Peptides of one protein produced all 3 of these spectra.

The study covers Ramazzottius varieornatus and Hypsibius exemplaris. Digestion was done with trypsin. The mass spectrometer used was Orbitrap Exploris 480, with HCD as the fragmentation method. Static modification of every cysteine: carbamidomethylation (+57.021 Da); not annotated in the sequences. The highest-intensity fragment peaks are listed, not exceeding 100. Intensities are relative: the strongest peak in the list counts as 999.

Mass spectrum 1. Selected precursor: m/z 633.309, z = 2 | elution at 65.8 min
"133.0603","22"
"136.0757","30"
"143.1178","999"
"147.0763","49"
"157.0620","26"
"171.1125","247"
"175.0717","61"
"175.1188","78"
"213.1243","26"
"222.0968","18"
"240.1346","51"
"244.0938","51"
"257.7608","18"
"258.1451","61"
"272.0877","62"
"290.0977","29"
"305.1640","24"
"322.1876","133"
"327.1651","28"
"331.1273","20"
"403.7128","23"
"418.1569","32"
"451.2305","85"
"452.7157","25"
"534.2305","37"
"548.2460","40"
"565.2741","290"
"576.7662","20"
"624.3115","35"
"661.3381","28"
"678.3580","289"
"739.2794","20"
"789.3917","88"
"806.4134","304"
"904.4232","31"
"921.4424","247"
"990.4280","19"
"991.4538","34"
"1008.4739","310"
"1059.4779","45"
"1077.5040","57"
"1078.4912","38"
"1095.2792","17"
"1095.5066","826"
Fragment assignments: y1 +R at 175.12 | y2 +F at 322.19 | y3 +E at 451.23 | y4 +N at 565.27 | y5 +L at 678.36 | y6 +Q at 806.41 | y6^2 at 403.71 | y7 +D at 921.44 | y8 +S at 1008.47 | y9 +S at 1095.51 | b2 +GI at 171.11 | b3 +S at 258.15 | y2-17 at 305.16 | y6-17 at 789.39 | y7-17 at 904.42 | y7-17^2 at 452.72 | y8-17 at 991.45 | y9-18 at 1077.50 | b3-18 at 240.13 | b4-18 at 327.17 | a2 at 143.12 | internal-SS-28 at 147.08 | internal-SS-18 at 157.06 | internal-SS at 175.07 | internal-DQ at 244.09 | internal-SSD-18 at 272.09 | internal-SSD at 290.10 | internal-SDQ at 331.13 | internal-SSDQ at 418.16
Peptide: GISSDQLNEFR [99%]

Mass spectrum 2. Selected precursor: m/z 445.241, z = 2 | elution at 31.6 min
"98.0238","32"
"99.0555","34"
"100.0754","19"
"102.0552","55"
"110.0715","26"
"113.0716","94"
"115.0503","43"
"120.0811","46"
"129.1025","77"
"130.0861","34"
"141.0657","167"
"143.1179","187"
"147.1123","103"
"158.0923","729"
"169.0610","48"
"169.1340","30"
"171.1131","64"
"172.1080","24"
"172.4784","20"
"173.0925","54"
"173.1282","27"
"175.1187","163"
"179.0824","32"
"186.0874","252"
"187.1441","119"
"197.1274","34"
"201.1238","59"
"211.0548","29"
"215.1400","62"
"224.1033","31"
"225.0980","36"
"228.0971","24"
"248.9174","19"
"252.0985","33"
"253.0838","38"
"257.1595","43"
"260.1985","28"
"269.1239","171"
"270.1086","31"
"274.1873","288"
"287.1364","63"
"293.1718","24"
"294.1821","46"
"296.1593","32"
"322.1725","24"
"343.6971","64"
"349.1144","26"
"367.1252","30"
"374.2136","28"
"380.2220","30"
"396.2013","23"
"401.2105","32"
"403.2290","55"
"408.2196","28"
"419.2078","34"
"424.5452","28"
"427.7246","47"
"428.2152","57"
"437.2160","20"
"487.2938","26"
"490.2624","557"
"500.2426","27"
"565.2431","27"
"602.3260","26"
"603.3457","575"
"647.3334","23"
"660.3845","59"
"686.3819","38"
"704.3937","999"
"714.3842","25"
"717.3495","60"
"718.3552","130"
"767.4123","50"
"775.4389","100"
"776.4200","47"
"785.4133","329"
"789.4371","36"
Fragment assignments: y1 +R at 175.12 | y2 +V at 274.19 | y3 +E at 403.23 | y4 +S at 490.26 | y5 +L at 603.35 | y6 +T at 704.39 | b2 +NA at 186.09 | b3 +T at 287.14 | y2-17 at 257.16 | y5-18^2 at 293.17 | y6-18 at 686.38 | y6-18^2 at 343.70 | b2-17 at 169.06 | b3-18 at 269.12 | b3-17 at 270.11 | a2 at 158.09 | internal-AT at 173.09 | internal-LS-28 at 173.13 | internal-TL-28 at 187.14 | internal-TL-18 at 197.13 | internal-LS at 201.12 | internal-TL at 215.14 | imm E at 102.06
Peptide: NATLSEVR [99%]

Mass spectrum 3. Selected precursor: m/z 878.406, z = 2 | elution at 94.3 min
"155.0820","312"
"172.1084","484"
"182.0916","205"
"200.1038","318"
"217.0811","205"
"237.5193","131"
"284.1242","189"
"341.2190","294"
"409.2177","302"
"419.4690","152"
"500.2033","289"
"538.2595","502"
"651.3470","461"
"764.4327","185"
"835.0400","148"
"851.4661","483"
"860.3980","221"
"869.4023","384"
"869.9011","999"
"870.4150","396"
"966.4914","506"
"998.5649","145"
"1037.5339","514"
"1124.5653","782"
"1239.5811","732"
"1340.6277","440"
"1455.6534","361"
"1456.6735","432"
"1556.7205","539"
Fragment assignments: y3 +SFR at 409.22 | y4 +E at 538.26 | y5 +I at 651.35 | y6 +L at 764.43 | y7 +S at 851.47 | y8 +D at 966.49 | y9 +A at 1037.53 | y10 +S at 1124.57 | y11 +D at 1239.58 | y12 +T at 1340.63 | y13 +D at 1455.65 | y14 +T at 1556.72 | b2 +QA at 200.10 | b2-18 at 182.09 | b3-17 at 284.12 | b5-17 at 500.20 | a2 at 172.11 | prec-18^2 at 869.40 | prec-17^2 at 869.90 | internal-TD at 217.08
Peptide: QATDTDSADSLIESFR [99%]

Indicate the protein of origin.
Alpha-actinin, sarcomeric (RvY_08619, A0A1D1VC29, Ramazzottius varieornatus).

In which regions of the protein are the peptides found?
NATLSEVR (470-477), GISSDQLNEFR (788-798), QATDTDSADSLIESFR (865-880).

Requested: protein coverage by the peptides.
Coverage by residue: 35 of 935 (4%).